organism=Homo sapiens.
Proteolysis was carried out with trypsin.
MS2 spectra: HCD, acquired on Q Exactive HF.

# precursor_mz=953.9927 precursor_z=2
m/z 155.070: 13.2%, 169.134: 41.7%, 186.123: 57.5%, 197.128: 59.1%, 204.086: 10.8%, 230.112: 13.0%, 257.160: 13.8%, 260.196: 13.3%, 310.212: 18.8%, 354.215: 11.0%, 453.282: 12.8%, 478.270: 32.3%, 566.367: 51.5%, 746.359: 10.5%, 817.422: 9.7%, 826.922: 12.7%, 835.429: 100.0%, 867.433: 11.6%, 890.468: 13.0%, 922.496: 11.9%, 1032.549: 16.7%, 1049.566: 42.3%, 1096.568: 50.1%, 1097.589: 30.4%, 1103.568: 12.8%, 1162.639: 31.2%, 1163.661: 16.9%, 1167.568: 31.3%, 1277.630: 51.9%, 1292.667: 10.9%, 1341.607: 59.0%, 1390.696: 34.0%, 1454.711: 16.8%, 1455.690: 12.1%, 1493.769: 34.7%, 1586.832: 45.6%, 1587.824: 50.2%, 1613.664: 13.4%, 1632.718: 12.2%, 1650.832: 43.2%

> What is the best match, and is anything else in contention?
1. AGKPVIC[Propionamide]ATQM[Oxidation]LESMIK	98%

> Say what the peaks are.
{"y2 +IK": 260.196, "y4 +SM": 478.270, "y7 +M[Oxidation]LE": 867.433, "y10 +ATQ": 1167.568, "y11 +C[Propionamide]": 1341.607, "y12 +I": 1454.711, "y14 +PV": 1650.832, "b3 +AGK": 257.160, "b4 +P": 354.215, "b5 +V": 453.282, "b6 +I": 566.367, "y11-64": 1277.630, "y14-64": 1586.832, "int. PVI": 310.212, "y14-64 M+1": 1587.824}

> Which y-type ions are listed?
y2, y4, y7, y10, y11, y12 and y14.

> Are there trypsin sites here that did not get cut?
No.

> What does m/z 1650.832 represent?
It is y14 at m/z 1650.832: the last 14 residues (PVICATQMLESMIK), charge 1+.